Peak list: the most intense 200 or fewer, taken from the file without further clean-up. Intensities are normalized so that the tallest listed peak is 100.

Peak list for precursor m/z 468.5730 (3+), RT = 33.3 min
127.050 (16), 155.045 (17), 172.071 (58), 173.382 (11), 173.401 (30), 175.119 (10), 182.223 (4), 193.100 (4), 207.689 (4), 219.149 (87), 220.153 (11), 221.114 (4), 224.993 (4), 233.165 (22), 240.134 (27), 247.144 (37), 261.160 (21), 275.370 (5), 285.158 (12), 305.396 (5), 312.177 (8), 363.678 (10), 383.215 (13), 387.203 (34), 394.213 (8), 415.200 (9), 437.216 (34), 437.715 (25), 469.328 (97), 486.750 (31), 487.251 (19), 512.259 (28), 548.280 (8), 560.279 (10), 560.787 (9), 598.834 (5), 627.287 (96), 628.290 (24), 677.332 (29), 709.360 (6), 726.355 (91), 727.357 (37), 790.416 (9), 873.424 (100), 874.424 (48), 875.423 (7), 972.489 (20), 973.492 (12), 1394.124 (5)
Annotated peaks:
| m/z | ion |
|---|---|
| 155.045 | b2-NH3 |
| 172.071 | b2 |
| 175.119 | y1 |
| 219.149 | internal FV-CO |
| 220.153 | internal FV-CO isotope |
| 233.165 | internal LF-CO |
| 247.144 | internal FV |
| 261.160 | internal LF |
| 285.158 | b3 |
| 312.177 | y2 |
| 363.678 | y6++ |
| 383.215 | y3 |
| 394.213 | internal FVF |
| 415.200 | b4-NH3 |
| 437.216 | y7++ |
| 437.715 | y7++ isotope |
| 486.750 | y8++ |
| 487.251 | y8++ isotope |
| 512.259 | y4 |
| 560.279 | y9++ |
| 627.287 | y5 |
| 628.290 | y5 isotope |
| 726.355 | y6 |
| 727.357 | y6 isotope |
| 873.424 | y7 |
| 874.424 | y7 isotope |
| 875.423 | y7 2nd isotope |
| 972.489 | y8 |
| 973.492 | y8 isotope |
Proposed peptide: GNLFVFVDEAHR
Chance of being right: 0.99
Chemical formula: C64H94N18O18
Matched intensity: 74%
Protein: Type I restriction enzyme endonuclease subunit (hsdR, A0A0D8FU28)
Organism: Ferrimicrobium acidiphilum

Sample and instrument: In terms of species, the sample is from Ferrimicrobium acidiphilum DSM 19497. Sample details: run type: fraction series; strain: DSM 19497; material: cells; fraction: basic reverse phase fraction 11. Peptides were generated by digestion with trypsin. Run on Orbitrap Fusion, fragmented with HCD.